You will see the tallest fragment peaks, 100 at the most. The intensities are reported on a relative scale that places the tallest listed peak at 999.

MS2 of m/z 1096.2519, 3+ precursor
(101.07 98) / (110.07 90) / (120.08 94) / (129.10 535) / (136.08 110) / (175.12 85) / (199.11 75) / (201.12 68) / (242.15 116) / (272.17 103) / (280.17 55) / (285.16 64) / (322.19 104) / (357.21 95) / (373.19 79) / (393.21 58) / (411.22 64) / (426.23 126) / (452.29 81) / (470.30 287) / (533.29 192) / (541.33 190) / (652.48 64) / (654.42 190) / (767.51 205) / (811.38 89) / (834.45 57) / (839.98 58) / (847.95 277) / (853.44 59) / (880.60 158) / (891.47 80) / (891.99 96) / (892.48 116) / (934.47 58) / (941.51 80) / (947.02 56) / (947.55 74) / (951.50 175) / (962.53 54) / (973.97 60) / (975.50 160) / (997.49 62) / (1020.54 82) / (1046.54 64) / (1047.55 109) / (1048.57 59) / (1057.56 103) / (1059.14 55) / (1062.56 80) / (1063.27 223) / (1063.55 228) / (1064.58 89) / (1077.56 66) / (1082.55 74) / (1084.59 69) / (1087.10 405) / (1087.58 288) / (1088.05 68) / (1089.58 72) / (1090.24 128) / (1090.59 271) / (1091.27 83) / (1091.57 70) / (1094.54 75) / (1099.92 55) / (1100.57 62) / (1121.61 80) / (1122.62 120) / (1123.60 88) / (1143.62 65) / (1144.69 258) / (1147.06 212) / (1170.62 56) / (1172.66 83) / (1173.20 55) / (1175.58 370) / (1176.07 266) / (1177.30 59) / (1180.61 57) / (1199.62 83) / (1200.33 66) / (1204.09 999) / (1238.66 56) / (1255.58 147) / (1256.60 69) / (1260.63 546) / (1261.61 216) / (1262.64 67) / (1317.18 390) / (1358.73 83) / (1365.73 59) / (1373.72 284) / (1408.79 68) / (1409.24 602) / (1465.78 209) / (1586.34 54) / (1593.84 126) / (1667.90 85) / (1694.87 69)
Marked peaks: 175.12 (y1 +R); 533.29 (y4 +ALC[+71.0371]); 811.38 (y6 +YD); 997.49 (y8 +SV); 1255.58 (y11 +SGN); 1147.06 (y21++); 1175.58 (y22++ +G); 1204.09 (y23++ +G); 1260.63 (y24++ +L); 1317.18 (y25++ +L); 1373.72 (y26++ +L); 1409.24 (y27++ +A); 1465.78 (y28++ +I); 1586.34 (y30++ +LK); 357.21 (b3 +DLK); 470.30 (b4 +I); 541.33 (b5 +A); 654.42 (b6 +L); 767.51 (b7 +L); 880.60 (b8 +L); 452.29 (b4-H2O); 201.12 (a2); 1090.24 (precursor-H2O+++); 1090.59 (precursor-NH3+++); 136.08 (imm. Y)
ID: DLKIALLLGGPGAEREVSLVSGNSVYDALC[+71.0371]R - 40%

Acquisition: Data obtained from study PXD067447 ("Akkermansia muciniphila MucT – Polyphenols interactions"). The sample was obtained from Akkermansia muciniphila ATCC BAA-835. Recorded for this sample: strain: MucT (ATCC BAA-835); material: cells; medium: basal medium; treatment: vehicle control; time: 12 h. Enzyme: trypsin. Instrument: Orbitrap Exploris 480; fragmentation: HCD.